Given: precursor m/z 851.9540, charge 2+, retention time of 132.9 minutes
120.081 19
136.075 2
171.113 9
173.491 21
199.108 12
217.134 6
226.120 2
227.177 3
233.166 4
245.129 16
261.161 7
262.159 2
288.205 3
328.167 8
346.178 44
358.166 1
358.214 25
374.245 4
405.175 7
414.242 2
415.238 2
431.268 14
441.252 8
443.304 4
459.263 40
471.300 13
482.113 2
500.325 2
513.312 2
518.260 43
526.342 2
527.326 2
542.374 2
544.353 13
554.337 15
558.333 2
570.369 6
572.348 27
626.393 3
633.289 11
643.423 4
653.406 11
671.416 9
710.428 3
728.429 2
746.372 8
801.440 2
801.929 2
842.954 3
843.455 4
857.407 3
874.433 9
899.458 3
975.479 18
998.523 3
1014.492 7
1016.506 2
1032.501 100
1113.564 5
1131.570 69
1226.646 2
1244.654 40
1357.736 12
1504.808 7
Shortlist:
1) TPFLLVGTQIDLRDD | 99%
PTMs: none
Chemical formula: C76H123N19O25
Explained intensity: 91%
Bonds covered: 12 of 14
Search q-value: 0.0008
Source protein: Cell division control protein 42 homolog (CDC42, P60953)
Position in protein: 108-122
Peptide ends: one end was not made by the enzyme
Residues whose order the peaks leave open: R13-D15
Assignments: {"120.081": "immonium F", "171.113": "a2", "199.108": "b2", "217.134": "internal PF-CO", "227.177": "internal LL", "233.166": "internal FL-CO", "245.129": "internal PF", "261.161": "internal FL", "328.167": "b3-H2O", "346.178": "b3", "358.214": "internal PFL", "374.245": "internal FLL", "405.175": "y3", "431.268": "a4", "441.252": "b4-H2O", "459.263": "b4", "471.300": "internal PFLL", "518.260": "y4", "544.353": "a5", "554.337": "b5-H2O", "570.369": "internal PFLLV", "572.348": "b5", "633.289": "y5", "643.423": "a6", "653.406": "b6-H2O", "671.416": "b6", "710.428": "b7-H2O", "746.372": "y6", "801.440": "y14++", "842.954": "p-H2O++", "843.455": "p-H2O++ isotope", "857.407": "y7-NH3", "874.433": "y7", "975.479": "y8", "1014.492": "y9-H2O", "1032.501": "y9", "1113.564": "y10-H2O", "1131.570": "y10", "1226.646": "y11-H2O", "1244.654": "y11", "1357.736": "y12", "1504.808": "y13"}

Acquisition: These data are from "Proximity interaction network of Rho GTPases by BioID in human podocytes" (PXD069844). Organism of origin: Homo sapiens. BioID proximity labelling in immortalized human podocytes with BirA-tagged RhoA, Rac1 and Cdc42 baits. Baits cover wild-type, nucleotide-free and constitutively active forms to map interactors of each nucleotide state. The digesting enzyme was trypsin. These spectra were measured on Orbitrap Fusion.